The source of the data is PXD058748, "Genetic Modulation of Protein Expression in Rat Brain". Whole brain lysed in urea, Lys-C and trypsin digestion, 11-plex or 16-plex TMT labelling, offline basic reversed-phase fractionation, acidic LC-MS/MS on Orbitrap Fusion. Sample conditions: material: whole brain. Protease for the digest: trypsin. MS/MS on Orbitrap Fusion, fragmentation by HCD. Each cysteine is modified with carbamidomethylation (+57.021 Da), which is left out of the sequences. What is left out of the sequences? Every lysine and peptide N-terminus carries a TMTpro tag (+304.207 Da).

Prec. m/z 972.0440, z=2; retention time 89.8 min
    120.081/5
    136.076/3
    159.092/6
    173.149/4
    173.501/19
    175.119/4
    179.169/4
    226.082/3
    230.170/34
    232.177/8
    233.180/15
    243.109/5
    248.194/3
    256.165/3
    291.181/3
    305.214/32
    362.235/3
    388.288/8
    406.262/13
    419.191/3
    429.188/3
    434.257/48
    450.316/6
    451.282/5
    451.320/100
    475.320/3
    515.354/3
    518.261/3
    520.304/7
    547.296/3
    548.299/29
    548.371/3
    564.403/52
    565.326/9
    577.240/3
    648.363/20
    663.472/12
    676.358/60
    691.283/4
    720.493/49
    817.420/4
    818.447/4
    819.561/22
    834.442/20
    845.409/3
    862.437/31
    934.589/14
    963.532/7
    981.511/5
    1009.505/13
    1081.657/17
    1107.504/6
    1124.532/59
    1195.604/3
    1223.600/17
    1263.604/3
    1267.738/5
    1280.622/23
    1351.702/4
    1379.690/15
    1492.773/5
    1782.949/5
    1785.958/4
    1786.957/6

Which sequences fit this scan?
ENQWFDVGVIK - 0.99

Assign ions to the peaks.
imm F (120.081), imm W (159.092), internal NQ (243.109), internal VGV (256.165), intact tag (305.214), a1 (406.262), internal FDVG (419.191), internal NQW (429.188), b1 (434.257), y1 (451.320), a2 (520.304), b2 (548.299), y2 (564.403), internal QWFD (577.240), a3 (648.363), y3 (663.472), b3 (676.358), y4 (720.493), y5 (819.561), a4 (834.442), b4-NH3 (845.409), b4 (862.437), y6 (934.589), precursor-NH3 2+ (963.532), a5 (981.511), b5 (1009.505), y7 (1081.657), b6-NH3 (1107.504), b6 (1124.532), a7 (1195.604), b7 (1223.600), b8-NH3 (1263.604), y8 (1267.738), b8 (1280.622), a9 (1351.702), b9 (1379.690), b10 (1492.773)

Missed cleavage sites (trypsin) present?
No missed sites.

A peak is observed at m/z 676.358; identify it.
mz=676.358; ion=b3; description=the first 3 residues (ENQ), charge 1+

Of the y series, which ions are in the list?
y1, y2, y3, y4, y5, y6, y7 and y8.